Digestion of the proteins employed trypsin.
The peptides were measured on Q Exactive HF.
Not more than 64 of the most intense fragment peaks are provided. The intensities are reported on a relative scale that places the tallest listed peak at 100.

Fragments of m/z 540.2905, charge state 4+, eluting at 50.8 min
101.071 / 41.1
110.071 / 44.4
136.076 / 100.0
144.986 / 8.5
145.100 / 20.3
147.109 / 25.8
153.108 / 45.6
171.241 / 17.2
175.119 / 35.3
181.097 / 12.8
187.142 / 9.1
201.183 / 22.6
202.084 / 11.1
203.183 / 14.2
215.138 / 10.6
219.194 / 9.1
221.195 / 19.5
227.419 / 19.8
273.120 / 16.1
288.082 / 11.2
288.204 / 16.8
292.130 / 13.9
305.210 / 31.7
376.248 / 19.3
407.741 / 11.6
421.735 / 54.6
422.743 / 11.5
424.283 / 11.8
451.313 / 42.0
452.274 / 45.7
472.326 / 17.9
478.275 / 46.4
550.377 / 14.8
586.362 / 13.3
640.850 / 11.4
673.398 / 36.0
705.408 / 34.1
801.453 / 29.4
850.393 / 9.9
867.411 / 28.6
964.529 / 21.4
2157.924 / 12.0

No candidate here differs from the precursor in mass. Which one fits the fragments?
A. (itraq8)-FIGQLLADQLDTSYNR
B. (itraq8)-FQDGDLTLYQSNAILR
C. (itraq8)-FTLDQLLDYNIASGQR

B. How many b and y ions does each candidate match? 2 for A, 9 for B and 2 for C.

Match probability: 0.99
Peak assignments: 101.071 [immonium Q]; 136.076 [immonium Y]; 175.119 [y1]; 273.120 [internal SNA]; 288.082 [internal DGD]; 288.204 [y2]; 305.210 [tag ion]; 424.283 [a1]; 452.274 [b1]; 472.326 [y4]; 586.362 [y5]; 673.398 [y6]; 801.453 [y7]; 850.393 [b5-17]; 867.411 [b5]; 964.529 [y8]